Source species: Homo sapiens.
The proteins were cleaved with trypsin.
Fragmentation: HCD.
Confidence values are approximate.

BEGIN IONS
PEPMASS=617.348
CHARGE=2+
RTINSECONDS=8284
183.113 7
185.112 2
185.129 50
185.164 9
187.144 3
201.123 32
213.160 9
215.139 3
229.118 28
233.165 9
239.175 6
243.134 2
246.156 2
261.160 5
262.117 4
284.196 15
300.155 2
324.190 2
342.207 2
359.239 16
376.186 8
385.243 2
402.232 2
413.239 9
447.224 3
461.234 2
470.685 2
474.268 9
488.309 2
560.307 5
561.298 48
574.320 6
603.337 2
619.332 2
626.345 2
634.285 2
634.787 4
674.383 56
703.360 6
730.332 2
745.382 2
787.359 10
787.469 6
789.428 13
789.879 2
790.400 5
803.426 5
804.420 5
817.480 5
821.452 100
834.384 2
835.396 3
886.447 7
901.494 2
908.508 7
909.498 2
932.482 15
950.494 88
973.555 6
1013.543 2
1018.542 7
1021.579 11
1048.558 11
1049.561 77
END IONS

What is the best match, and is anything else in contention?
  AIVEFLSN(+0.98)LAR, probability 99%

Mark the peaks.
821.452: y7
950.494: y8
1049.561: y9
674.383: y6
185.129: b2
561.298: y5
201.123: int LS
229.118: int VE
359.239: y3
284.196: b3
932.482: y8-18
185.164: int IV-28
413.239: b4
233.165: int FL-28
213.160: int IV
474.268: y4
376.186: int VEF
183.113: int LS-18
261.160: int FL
804.420: y7-17
560.307: b5
246.156: y2
385.243: a4
300.155: int N(+0.98)LA